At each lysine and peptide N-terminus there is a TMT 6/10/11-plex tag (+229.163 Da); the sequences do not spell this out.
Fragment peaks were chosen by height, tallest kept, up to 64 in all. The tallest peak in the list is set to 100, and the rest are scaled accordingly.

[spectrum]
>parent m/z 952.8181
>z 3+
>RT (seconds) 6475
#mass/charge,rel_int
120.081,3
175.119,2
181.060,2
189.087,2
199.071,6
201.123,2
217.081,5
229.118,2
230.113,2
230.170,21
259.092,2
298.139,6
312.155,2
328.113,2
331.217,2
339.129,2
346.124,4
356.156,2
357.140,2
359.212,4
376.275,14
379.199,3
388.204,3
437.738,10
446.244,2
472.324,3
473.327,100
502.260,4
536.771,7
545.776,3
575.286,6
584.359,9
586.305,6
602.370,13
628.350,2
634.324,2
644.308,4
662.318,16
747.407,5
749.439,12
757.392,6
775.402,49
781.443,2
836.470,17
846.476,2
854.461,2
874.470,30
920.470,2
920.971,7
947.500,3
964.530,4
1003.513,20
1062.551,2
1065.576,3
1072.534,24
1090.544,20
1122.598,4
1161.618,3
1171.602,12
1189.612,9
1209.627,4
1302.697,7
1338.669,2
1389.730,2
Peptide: ESESLVESVLSEESGTQSFEPK
Match confidence: very strong, 99%
Chemical formula: C117[13C]8H200N26[15N]2O47
Error: -0.2 ppm
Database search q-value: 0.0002
Precursor neutral mass: 2855.432 Da
Order not fixed by the main ion series: none
Interpreted peaks:
- 120.081: F immonium
- 189.087: SE-CO internal
- 199.071: SE-H2O internal
- 201.123: SL internal
- 217.081: SE internal
- 229.118: VE internal
- 230.113: TQ internal
- 230.170: intact tag
- 259.092: EE internal
- 328.113: SEE-H2O internal
- 331.217: a1
- 346.124: SEE internal
- 359.212: b1
- 376.275: y1
- 446.244: b2
- 473.327: y2
- 575.286: b3
- 584.359: y3-H2O
- 602.370: y3
- 634.324: a4
- 644.308: b4-H2O
- 662.318: b4
- 747.407: a5
- 749.439: y4
- 757.392: b5-H2O
- 775.402: b5
- 836.470: y5
- 846.476: a6
- 874.470: b6
- 947.500: y6-NH3
- 964.530: y6
- 1003.513: b7
- 1062.551: a8
- 1065.576: y7
- 1072.534: b8-H2O
- 1090.544: b8
- 1122.598: y8
- 1161.618: a9
- 1171.602: b9-H2O
- 1189.612: b9
- 1209.627: y9
- 1302.697: b10
- 1338.669: y10
- 1389.730: b11

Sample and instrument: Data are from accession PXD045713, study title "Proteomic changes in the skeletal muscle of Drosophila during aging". This one is from Drosophila melanogaster. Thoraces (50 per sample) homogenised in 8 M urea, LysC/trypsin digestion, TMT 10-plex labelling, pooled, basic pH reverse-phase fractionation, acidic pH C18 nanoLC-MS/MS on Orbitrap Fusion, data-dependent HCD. The digest was prepared with trypsin. Mass spectrometer Orbitrap Fusion, fragmentation HCD.